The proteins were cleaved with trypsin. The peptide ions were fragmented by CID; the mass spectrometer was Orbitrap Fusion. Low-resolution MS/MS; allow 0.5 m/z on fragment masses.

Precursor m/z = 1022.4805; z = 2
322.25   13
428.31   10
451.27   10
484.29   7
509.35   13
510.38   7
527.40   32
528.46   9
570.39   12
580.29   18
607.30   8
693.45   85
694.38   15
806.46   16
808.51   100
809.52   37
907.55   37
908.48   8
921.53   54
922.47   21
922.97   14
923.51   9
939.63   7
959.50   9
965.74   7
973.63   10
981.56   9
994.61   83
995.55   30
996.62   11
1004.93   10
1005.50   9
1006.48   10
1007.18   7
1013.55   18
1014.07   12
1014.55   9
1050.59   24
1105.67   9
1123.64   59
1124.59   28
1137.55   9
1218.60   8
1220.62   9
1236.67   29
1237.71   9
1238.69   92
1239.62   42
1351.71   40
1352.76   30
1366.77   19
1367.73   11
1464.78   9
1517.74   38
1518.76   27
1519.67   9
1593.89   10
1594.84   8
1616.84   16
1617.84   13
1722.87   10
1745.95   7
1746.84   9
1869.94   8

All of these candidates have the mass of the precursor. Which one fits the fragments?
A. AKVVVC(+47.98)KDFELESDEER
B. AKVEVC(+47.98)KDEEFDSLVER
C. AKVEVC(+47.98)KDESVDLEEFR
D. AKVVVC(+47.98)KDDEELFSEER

Chosen: C (AKVEVC(+47.98)KDESVDLEEFR). Compare the matched b and y ions: 5 for A, 15 for B, 25 for C and 5 for D.

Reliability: probable, 85%
Assigned peaks: y2 = 322.25 | b4 = 428.31 | y3 = 451.27 | b5-18 = 509.35 | b5 = 527.40 | b5+i = 528.46 | y4 = 580.29 | y5 = 693.45 | y5+i = 694.38 | b7 = 806.46 | y6 = 808.51 | y6+i = 809.52 | y7 = 907.55 | y7+i = 908.48 | b8 = 921.53 | b8+i = 922.47 | y15^2 = 922.97 | y8 = 994.61 | y8+i = 995.55 | p-18^2 = 1013.55 | b9 = 1050.59 | y9-18 = 1105.67 | y9 = 1123.64 | y9+i = 1124.59 | b10 = 1137.55 | b11-18 = 1218.60 | y10-18 = 1220.62 | b11 = 1236.67 | b11+i = 1237.71 | y10 = 1238.69 | y10+i = 1239.62 | b12 = 1351.71 | b12+i = 1352.76 | y11 = 1366.77 | y11+i = 1367.73 | b13 = 1464.78 | y12 = 1517.74 | y12+i = 1518.76 | b14 = 1593.89 | b14+i = 1594.84 | y13 = 1616.84 | y13+i = 1617.84 | b15 = 1722.87 | y14 = 1745.95 | y14+i = 1746.84 | b16 = 1869.94